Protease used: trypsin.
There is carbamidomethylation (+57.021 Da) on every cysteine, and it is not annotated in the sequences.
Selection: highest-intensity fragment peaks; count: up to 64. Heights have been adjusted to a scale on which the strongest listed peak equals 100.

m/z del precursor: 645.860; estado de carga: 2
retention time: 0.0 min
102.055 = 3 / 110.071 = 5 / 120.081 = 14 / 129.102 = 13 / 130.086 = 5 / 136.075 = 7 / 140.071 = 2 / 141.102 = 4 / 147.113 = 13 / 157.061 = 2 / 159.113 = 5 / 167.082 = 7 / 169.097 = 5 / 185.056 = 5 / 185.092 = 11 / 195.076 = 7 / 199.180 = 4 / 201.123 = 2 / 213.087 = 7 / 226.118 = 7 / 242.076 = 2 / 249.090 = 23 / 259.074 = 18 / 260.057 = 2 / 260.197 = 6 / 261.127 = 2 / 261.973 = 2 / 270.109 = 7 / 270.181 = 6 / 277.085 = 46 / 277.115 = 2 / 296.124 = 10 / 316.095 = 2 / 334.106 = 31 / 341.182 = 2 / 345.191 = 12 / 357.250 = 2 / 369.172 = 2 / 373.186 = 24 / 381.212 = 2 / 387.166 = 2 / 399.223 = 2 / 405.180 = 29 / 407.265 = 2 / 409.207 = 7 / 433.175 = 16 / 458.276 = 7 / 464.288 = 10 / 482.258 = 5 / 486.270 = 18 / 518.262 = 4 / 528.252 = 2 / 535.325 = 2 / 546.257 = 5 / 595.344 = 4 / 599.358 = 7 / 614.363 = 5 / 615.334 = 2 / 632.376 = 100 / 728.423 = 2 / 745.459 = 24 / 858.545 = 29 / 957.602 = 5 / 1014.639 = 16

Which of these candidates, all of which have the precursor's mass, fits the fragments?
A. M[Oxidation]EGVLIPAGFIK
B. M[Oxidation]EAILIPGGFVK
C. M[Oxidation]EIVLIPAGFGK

Best fit: A

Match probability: 99%
Fragment assignments:
102.06  imm E
120.08  imm F
129.10  y1-H2O
130.09  y1-NH3
141.10  int(PA-CO)
147.11  y1
169.10  int(PA)
213.09  b2-CH4SO
226.12  int(PAG)
249.09  a2
259.07  b2-H2O
260.20  y2
270.11  b3-CH4SO
270.18  int(GVL)
277.09  b2
316.10  b3-H2O
334.11  b3
369.17  b4-CH4SO
373.19  int(PAGF)
399.22  int(EGVL)
405.18  a4
407.27  y3
433.18  b4
464.29  y4
482.26  b5-CH4SO
486.27  int(PAGFI)
518.26  a5
528.25  b5-H2O
535.33  y5
546.26  b5
595.34  b6-CH4SO
632.38  y6
745.46  y7
858.55  y8
1014.64  y10